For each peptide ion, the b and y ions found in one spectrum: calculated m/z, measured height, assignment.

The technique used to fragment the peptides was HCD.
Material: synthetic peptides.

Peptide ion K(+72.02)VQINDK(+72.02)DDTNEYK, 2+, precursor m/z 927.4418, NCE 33
147.113=0.285 y1
300.192=0.942 b2
310.176=0.426 y2
428.250=0.883 b3
769.336=0.374 y6
884.363=0.615 y7
1084.479=0.415 y8
1199.506=0.228 y9
1313.549=1.000 y10
1426.633=0.553 y11
1554.692=0.277 y12

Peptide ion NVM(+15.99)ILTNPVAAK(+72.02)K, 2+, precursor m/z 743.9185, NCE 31
147.113=0.267 y1
214.119=0.470 b2
347.229=0.298 y2
361.154=1.000 b3
418.266=0.315 y3
474.238=0.233 b4
489.303=0.313 y4
507.303=0.018 y9++
587.322=0.084 b5
685.424=0.641 y6
688.370=0.057 b6
799.467=0.187 y7
802.413=0.007 b7
900.515=0.542 y8
1013.599=0.735 y9
1126.683=0.316 y10
1140.608=0.007 b11
1273.718=0.187 y11
1340.724=0.006 b12

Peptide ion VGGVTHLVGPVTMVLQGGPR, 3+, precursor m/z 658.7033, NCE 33
157.097=0.118 b2
175.119=0.216 y1
214.119=0.087 b3
257.640=0.037 y5++
272.172=0.122 y2
314.182=0.063 y6++
329.193=0.061 y3
386.215=0.505 y4
459.264=0.142 b10++
508.798=0.066 b11++
514.273=0.636 y5
551.294=0.147 b6
559.322=0.233 b12++
627.357=1.000 y6
664.378=0.326 b7
726.426=0.655 y7
763.446=0.327 b8
820.468=0.343 b9
857.466=0.453 y8
917.520=0.075 b10
958.514=0.379 y9
1016.589=0.150 b11
1057.582=0.068 y10
1117.636=0.148 b12
1211.656=0.103 y12
1248.677=0.105 b13
1310.725=0.038 y13
1347.745=0.057 b14

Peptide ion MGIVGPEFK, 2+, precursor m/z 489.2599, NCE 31
147.113=0.260 y1
189.069=0.646 b2
294.181=0.357 y2
302.153=0.618 b3
401.222=0.048 b4
423.224=0.005 y3
458.243=0.021 b5
520.277=0.269 y4
577.298=0.899 y5
676.366=1.000 y6
789.451=0.168 y7
831.407=0.028 b8
846.472=0.872 y8

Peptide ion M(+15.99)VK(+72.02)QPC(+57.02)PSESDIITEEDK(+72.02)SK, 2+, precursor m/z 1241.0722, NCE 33
447.227=1.000 b3
575.286=0.174 b4
678.330=0.188 y5
908.421=0.574 y7
1021.505=0.445 y8
1134.589=0.203 y9
1336.648=0.215 y11
1465.690=0.196 y12
1649.775=0.395 y14

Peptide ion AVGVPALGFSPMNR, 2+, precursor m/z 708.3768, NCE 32
171.113=0.323 b2
175.119=0.147 y1
228.134=0.632 b3
289.162=0.014 y2
327.203=0.095 b4
495.293=0.005 b6
517.255=0.065 y4
545.279=0.154 y10++
594.813=0.013 y11++
604.287=0.137 y5
623.324=0.004 y12++
665.398=0.004 b8
751.356=0.052 y6
808.377=0.208 y7
812.466=0.001 b9
899.499=0.006 b10
921.461=0.225 y8
992.498=0.073 y9
1089.551=1.000 y10
1245.641=0.046 y12

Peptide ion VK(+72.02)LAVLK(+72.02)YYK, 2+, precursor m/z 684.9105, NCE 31
147.113=0.115 y1
300.192=1.000 b2
310.176=0.116 y2
413.276=0.300 b3
448.794=0.005 b7++
473.239=0.217 y3
484.313=0.223 b4
535.318=0.006 y8++
583.381=0.027 b5
635.376=0.037 y9++
673.356=0.177 y4
696.465=0.025 b6
786.440=0.229 y5
885.508=0.208 y6
896.582=0.011 b7
956.545=0.597 y7
1059.645=0.007 b8
1069.629=0.826 y8
1269.745=0.066 y9

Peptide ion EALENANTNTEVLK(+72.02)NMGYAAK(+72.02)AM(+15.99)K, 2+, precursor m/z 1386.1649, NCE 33
147.113=0.319 y1
201.087=0.599 b2
365.185=1.000 y3
565.301=0.848 y4
636.339=0.714 y5
707.376=0.526 y6
927.460=0.532 y8
1172.544=0.707 y10
1372.660=0.813 y11
1485.744=0.679 y12

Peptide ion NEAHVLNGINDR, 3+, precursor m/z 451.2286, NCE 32
175.119=0.782 y1
202.598=0.009 y3++
244.093=0.129 b2
259.140=0.171 y4++
276.132=0.031 b5++
287.651=0.041 y5++
290.146=0.085 y2
315.130=0.040 b3
404.189=1.000 y3
418.206=0.046 b8++
450.749=0.830 y8++
452.189=0.866 b4
517.273=0.139 y4
519.278=0.065 y9++
551.257=0.067 b5
554.797=0.075 y10++
619.318=0.064 y11++
664.341=0.063 b6
688.337=0.208 y6
801.421=0.155 y7
835.406=0.060 b8
900.490=0.106 y8

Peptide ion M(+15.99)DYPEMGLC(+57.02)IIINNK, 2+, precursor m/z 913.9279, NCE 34
147.113=1.000 y1
261.156=0.286 y2
263.070=0.645 b2
375.199=0.347 y3
426.133=0.389 b3
488.283=0.302 y4

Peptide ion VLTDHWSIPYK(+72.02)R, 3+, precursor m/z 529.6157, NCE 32
175.119=0.617 y1
213.160=0.410 b2
314.207=0.078 b3
318.179=0.327 y4++
374.721=0.005 y5++
375.235=0.077 y2
525.274=0.030 b9++
538.298=0.195 y3
566.293=0.160 b5
579.806=0.103 y8++
635.351=1.000 y4
637.320=0.047 y9++
687.844=0.098 y10++
744.386=0.171 y11++
748.435=0.129 y5
752.373=0.052 b6
835.467=0.222 y6
839.405=0.100 b7
952.489=0.016 b8
1021.547=0.091 y7
1158.605=0.007 y8
1212.605=0.029 b10

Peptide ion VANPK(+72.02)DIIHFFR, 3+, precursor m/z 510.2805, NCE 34
171.113=0.415 b2
175.119=0.219 y1
285.156=0.078 b3
303.661=0.171 y4++
322.187=0.173 y2
360.203=0.046 y5++
416.745=0.031 y6++
469.256=0.391 y3
474.259=0.138 y7++
574.317=0.196 y8++
606.315=0.661 y4
622.843=1.000 y9++
679.864=0.037 y10++
697.352=0.017 b6
719.399=0.393 y5
832.483=0.288 y6
923.520=0.036 b8
947.510=0.868 y7
1147.626=0.334 y8
1244.679=0.144 y9

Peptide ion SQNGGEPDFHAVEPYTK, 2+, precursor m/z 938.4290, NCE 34
147.113=0.274 y1
216.098=0.461 b2
248.160=0.568 y2
330.141=0.166 b3
411.224=0.099 y3
508.277=1.000 y4
637.319=0.246 y5
652.320=0.158 y11++
736.388=0.136 y6
807.425=0.337 y7
944.484=0.173 y8
1069.433=0.107 b10
1091.552=0.197 y9
1140.470=0.256 b11
1239.539=0.104 b12
1303.632=0.612 y11
1368.582=0.198 b13
1546.717=0.113 y14

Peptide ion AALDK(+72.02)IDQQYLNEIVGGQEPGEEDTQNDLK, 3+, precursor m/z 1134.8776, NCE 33
147.113=0.165 y1
260.197=0.220 y2
489.267=0.171 y4
571.309=0.262 b5
623.283=0.459 y11++
684.393=0.154 b6
718.373=0.142 y6
833.400=0.130 y7
1148.507=0.168 y10
1245.559=1.000 y11